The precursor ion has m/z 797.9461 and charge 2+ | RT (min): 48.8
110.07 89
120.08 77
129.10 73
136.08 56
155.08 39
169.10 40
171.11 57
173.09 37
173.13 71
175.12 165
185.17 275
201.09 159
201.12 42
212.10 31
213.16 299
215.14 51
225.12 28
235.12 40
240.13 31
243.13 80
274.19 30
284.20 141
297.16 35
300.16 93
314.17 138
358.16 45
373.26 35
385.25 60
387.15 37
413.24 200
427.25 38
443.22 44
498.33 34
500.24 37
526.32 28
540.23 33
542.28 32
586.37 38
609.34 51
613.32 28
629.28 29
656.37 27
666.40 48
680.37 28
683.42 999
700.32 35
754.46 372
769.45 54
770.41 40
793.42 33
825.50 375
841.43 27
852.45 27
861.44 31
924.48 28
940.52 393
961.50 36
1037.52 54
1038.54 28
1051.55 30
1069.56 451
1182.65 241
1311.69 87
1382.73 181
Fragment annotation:
y1: 175.12
y2: 274.19
y3: 373.26
y6: 586.37
y7: 683.42
y8: 754.46
y9: 825.50
y10: 940.52
y11: 1069.56
y12: 1182.65
y13: 1311.69
y14: 1382.73
b2: 213.16
b3: 284.20
b4: 413.24
b5: 526.32
b8: 841.43
y7-NH3: 666.40
y11-H2O: 1051.55
a2: 185.17
a5: 498.33
int(PG): 155.08
int(AP): 169.10
int(VA): 171.11
int(AE-CO): 173.09
int(AE): 201.09
int(PGG): 212.10
int(EL-CO): 215.14
int(EL-H2O): 225.12
int(AAP): 240.13
int(EL): 243.13
int(AAPG): 297.16
int(VAE): 300.16
int(AEL): 314.17
int(LED): 358.16
int(EDAA): 387.15
int(AELE): 443.22
Best hit: LVAELEDAAPGGVVVR (0.99)
Molecular formula: C70H119N19O23
Intensity explained: 82%
Cleavages seen: 12 of 15
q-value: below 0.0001
Species: Frankia alni

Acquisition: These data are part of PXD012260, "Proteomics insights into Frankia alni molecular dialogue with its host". The analysed material came from Frankia alni ACN14a. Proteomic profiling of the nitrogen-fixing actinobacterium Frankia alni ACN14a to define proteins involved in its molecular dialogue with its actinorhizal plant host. Conditions of this sample: strain: ACN14a. The digest was prepared with trypsin. These spectra were measured on Q Exactive.